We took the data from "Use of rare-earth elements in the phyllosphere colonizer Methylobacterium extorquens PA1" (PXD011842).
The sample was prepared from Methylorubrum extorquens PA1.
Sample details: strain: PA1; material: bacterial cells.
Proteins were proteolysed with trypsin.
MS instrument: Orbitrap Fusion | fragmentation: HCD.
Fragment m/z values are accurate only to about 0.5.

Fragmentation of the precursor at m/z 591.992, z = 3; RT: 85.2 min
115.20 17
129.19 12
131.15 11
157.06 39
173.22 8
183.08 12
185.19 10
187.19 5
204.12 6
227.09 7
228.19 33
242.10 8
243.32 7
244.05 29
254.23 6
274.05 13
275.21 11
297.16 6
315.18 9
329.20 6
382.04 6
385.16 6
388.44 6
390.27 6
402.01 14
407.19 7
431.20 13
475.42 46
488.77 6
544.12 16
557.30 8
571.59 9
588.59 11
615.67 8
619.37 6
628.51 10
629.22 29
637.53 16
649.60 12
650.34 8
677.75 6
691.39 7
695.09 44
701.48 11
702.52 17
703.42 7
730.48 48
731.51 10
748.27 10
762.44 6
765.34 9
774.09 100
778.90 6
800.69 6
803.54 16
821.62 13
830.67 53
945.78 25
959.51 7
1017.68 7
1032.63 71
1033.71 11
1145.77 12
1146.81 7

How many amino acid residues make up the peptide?
It contains 16 residues.

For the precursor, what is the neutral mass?
1772.954 Da; that is (m/z − 1.00728) times 3.

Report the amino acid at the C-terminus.
K, lysine.

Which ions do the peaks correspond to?
y14^2 (774.09), y9 (1032.63), y7 or y15^2 (830.67), y13^2 (730.48), y4 (475.42), y12^2 (695.09), b2 (228.19), b6 or y11-NH3^2 (629.22), y8 (945.78), b1 (115.20), y11^2 (637.53), y15-H2O^2 (821.62), y10 (1145.77), y1-H2O (129.19), y6 (701.48), y5 (588.59), y9+i (1033.71), y11-H2O^2 (628.51), y5-NH3 (571.59), b3 (315.18), b12^2 (650.34), y10+i (1146.81), b3-H2O (297.16), y3 (388.44)

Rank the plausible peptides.
1. [+43.0058]-ALSADQLSDELISLKK	0.85

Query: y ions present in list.
y3, y4, y5, y6, y8, y9, y10, y11, y12, y13 and y14.